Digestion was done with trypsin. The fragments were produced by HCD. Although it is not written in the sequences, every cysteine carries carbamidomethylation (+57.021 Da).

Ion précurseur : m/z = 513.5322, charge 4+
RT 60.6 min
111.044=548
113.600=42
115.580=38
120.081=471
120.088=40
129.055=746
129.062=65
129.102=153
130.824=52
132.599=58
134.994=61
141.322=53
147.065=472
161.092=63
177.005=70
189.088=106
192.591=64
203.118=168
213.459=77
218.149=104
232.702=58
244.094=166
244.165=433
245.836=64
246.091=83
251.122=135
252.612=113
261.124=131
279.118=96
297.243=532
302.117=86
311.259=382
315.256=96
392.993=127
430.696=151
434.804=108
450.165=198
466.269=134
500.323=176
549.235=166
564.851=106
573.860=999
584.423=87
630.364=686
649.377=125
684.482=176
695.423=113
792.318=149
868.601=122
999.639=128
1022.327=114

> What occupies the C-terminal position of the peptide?
It is lysine (K).

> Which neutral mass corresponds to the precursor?
Applying (m/z − 1.00728) × 4 yields 2050.100 Da.

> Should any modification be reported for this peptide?
Yes, it carries oxidation on M3.

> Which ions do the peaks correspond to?
y2 +PK (244.165) | y6 (684.482) | y8 +AI (868.601) | y8²⁺ (434.804) | y9 +M (999.639) | y9²⁺ (500.323) | y10²⁺ +F (573.860) | b2 +TS (189.088) | b4 +M(ox)N (450.165) | b5 +V (549.235) | b7 +NE (792.318) | y1-H2O (129.102) | a2 (161.092) | F immonium (120.081)

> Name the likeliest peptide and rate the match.
* TSM(ox)NVNEIFMAIAKKLPK (secure)

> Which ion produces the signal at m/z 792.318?
m/z 792.318, ion b7, the first 7 residues (TSMNVNE), charge 1+.

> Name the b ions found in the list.
b2, b4, b5 and b7.